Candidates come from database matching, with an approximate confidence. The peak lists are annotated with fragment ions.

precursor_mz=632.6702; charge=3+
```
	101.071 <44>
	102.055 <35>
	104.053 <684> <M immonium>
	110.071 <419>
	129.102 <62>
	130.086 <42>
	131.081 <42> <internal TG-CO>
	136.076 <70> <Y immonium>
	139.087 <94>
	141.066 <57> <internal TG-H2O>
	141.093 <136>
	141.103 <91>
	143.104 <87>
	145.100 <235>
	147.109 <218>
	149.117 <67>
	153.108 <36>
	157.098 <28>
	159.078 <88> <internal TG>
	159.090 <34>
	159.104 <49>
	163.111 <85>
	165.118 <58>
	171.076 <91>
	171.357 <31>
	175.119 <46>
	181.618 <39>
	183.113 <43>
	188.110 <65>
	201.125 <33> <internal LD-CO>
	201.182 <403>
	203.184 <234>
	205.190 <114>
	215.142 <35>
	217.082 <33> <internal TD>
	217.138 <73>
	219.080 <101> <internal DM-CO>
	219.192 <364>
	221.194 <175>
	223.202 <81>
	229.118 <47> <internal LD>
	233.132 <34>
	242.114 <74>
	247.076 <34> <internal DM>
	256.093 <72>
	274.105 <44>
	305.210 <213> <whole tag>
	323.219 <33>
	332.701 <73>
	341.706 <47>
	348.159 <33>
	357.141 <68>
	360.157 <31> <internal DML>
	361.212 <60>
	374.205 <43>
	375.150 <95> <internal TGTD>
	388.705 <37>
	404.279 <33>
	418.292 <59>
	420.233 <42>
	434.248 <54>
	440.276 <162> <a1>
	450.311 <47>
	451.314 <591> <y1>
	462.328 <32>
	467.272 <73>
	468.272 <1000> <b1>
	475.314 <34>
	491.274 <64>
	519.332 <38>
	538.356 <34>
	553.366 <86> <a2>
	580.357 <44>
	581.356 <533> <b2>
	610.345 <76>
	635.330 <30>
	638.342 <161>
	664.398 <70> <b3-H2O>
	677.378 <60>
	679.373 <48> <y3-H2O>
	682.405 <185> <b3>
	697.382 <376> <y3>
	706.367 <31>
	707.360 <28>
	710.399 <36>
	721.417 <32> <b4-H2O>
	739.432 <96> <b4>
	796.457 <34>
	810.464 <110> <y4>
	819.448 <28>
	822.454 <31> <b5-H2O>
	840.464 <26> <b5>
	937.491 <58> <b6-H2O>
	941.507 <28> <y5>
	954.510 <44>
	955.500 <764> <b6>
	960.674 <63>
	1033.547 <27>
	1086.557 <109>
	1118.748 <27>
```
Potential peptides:
1. [iTRAQ8plex]-YITGTDMLDMK[iTRAQ8plex] | 99%
Modified residues: an iTRAQ 8-plex tag on the N-terminus and an iTRAQ 8-plex tag on K11; Elemental formula: C69[13C]14H138N18[15N]2O25S2; Calculated monoisotopic mass: 1894.9994 Da; Share of listed intensity explained: 51%; Bonds covered: 9 of 10; Residues whose order the peaks leave open: D9-M10

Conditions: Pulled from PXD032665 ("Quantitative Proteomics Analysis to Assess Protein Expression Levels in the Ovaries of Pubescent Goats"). The specimen is from Capra hircus. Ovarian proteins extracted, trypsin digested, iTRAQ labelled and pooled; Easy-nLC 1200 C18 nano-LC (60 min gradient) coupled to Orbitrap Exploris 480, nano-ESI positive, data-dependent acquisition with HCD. Recorded for this sample: strain: Anhui white goat; material: ovary; itraq mix: prepubertal and pubertal ovaries. Cleaved with trypsin.